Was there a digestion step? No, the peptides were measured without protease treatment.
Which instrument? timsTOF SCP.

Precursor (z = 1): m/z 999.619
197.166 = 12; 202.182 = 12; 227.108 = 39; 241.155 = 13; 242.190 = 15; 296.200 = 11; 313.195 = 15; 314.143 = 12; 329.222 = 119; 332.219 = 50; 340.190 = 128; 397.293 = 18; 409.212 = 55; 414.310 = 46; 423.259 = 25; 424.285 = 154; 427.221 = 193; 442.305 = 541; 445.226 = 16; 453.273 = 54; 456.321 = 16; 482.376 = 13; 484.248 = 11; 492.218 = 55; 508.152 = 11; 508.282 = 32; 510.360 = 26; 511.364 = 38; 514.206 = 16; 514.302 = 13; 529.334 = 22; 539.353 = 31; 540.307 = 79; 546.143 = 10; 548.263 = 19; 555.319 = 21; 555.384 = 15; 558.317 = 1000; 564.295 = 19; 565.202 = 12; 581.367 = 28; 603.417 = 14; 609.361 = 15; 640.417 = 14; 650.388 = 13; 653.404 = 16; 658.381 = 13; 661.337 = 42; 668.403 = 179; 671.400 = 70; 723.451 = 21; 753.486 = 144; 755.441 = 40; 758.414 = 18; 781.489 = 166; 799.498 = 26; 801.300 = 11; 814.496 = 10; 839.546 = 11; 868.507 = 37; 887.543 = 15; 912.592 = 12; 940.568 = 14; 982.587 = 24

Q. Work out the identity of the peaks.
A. 332.219 [y3] | 558.317 [y5] | 671.400 [y6] | 799.498 [y7] | 912.592 [y8] | 329.222 [b3] | 442.305 [b4] | 539.353 [b5] | 668.403 [b6] | 781.489 [b7] | 868.507 [b8] | 540.307 [y5-H2O] | 650.388 [b6-H2O] | 414.310 [a4] | 511.364 [a5] | 753.486 [a7] | 982.587 [precursor-NH3] | 227.108 [internal-PE] | 242.190 [internal-LK] | 340.190 [internal-IPE] | 427.221 [internal-PEIS] | 453.273 [internal-IPEI]

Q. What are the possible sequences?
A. SLKIPEISI
Probability: 99%

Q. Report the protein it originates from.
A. Filamin-A (FLNA, P21333), residues 2163 to 2171.